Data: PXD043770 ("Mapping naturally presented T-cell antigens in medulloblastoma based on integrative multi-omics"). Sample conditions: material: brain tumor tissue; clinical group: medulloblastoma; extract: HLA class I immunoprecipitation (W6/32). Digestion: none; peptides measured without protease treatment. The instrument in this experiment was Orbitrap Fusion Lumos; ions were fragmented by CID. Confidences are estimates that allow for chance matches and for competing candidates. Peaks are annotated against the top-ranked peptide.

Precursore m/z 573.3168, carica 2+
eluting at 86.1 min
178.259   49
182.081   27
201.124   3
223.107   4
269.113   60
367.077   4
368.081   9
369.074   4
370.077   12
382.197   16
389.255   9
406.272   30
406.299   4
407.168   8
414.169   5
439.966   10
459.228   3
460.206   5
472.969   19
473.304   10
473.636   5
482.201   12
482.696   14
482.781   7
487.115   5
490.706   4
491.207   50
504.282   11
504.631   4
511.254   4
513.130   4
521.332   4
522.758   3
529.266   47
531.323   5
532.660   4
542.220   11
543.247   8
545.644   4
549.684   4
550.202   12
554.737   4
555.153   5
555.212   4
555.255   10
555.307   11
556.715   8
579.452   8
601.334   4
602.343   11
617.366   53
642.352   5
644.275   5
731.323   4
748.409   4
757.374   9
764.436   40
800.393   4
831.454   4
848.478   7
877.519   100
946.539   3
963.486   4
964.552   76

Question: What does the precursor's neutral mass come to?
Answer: M = (m/z − 1.00728) × 2 = 1144.619 Da.

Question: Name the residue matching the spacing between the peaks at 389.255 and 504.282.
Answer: The match is aspartate (D): gap 115.027, residue mass 115.027.

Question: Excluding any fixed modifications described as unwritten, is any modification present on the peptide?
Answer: No modifications to list.

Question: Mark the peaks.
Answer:
877.519  b7
964.552  b8
269.113  y2
617.366  b5
529.266  y4
764.436  b6
182.081  y1
382.197  y3
504.282  b4
389.255  b3
757.374  y6
482.781  b8²⁺
642.352  y5
511.254  y4-H2O
201.124  int. LS
946.539  b8-H2O

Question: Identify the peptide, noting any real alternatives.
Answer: KFLDLFLSY
Reliability: 99%

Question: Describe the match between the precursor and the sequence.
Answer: +1.9 ppm, based on a calculated m/z of 573.3157.

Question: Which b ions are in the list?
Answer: b3, b4, b5, b6, b7 and b8.

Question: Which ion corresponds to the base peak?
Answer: The m/z 877.519 peak is b7, meaning the first 7 residues (KFLDLFL), charge 1+.